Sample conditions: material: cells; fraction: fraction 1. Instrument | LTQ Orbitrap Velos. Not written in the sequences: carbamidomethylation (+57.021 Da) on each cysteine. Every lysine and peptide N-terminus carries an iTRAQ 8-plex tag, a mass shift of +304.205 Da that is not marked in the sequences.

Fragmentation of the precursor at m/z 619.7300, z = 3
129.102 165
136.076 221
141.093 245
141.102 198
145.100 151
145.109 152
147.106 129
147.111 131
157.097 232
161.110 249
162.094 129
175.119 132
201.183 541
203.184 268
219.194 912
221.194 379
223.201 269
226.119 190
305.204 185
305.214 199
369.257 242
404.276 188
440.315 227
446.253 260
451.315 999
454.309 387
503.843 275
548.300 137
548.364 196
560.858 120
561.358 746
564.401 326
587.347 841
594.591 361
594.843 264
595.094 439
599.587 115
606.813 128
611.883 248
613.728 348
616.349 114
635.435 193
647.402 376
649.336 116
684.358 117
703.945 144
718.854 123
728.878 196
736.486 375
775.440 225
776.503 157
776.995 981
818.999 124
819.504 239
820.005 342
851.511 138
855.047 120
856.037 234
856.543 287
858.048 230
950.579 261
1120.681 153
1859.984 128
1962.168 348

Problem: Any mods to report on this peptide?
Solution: None to report.

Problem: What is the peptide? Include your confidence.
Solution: KGIVDTALK
Conf.: very strong
Competing matches: n/a

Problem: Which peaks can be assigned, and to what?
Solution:
  451.315 y1+
  564.401 y2+
  635.435 y3+
  736.486 y4+
  851.511 y5+
  950.579 y6+
  1120.681 y8+
  369.257 b1++
  454.309 b3++
  503.843 b4++
  561.358 b5++
  611.883 b6++
  647.402 b7++
  703.945 b8++
  613.728 precursor-H2O+++
  305.214 intact tag

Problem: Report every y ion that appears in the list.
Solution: y1, y2, y3, y4, y5, y6 and y8.